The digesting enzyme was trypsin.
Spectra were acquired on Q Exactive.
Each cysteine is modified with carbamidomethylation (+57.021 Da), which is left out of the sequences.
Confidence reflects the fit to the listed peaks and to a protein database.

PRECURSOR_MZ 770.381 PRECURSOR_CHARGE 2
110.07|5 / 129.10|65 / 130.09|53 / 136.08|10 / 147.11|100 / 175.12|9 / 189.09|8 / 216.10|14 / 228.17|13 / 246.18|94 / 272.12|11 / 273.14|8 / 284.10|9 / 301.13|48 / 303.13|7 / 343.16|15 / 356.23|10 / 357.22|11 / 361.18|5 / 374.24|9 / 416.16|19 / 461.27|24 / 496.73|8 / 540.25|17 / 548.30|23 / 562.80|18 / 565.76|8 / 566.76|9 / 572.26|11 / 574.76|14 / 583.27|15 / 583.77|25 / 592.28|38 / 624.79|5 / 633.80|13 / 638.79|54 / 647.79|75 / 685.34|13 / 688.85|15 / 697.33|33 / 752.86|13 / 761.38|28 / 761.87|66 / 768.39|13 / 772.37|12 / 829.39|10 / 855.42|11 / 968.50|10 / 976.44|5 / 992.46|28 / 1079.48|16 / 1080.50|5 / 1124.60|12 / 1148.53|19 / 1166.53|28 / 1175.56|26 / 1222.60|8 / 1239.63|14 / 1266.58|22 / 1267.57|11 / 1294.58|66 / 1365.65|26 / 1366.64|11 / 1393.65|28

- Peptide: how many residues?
  13 residues.

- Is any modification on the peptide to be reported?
  Nope.

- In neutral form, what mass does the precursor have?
  1538.747 Da = 2 × (m/z − 1.00728).

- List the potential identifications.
  YHDRLSGYSSQVK - near certain

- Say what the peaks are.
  {"y1": 147.11, "y2": 246.18, "b11²⁺": 647.79, "b11": 1294.58, "prec-NH3²⁺": 761.87, "y1-H2O": 129.10, "b11-H2O²⁺": 638.79, "y1-NH3": 130.09, "b2": 301.13, "b12²⁺": 697.33, "prec-H2O²⁺": 761.38, "b12": 1393.65, "b10": 1166.53, "b8": 992.46, "a12": 1365.65, "b10²⁺": 583.77, "y4": 461.27, "y5": 548.30, "a11": 1266.58, "b3": 416.16, "y10²⁺": 562.80, "b9²⁺": 540.25, "b9": 1079.48, "y12²⁺": 688.85, "internal SQ": 216.10, "b10-H2O²⁺": 574.76, "y11": 1239.63, "y7": 768.39, "y2-H2O": 228.17, "b5": 685.34, "b6": 772.37, "y10": 1124.60, "y3-NH3": 357.22, "y8": 855.42, "b4": 572.26, "y3-H2O": 356.23, "imm(Y)": 136.08, "b7": 829.39, "y9": 968.50, "y3": 374.24, "y11-NH3": 1222.60, "b8²⁺": 496.73, "a2": 273.14, "internal SSQ": 303.13, "imm(H)": 110.07}

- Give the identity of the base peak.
  The annotation at m/z 147.11 is y1, which stands for the last residue (K), charge 1+.

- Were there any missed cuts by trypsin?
  The sequence shows 1: after R4.

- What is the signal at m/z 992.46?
  The signal at m/z 992.46 corresponds to b8, namely the first 8 residues (YHDRLSGY), charge 1+.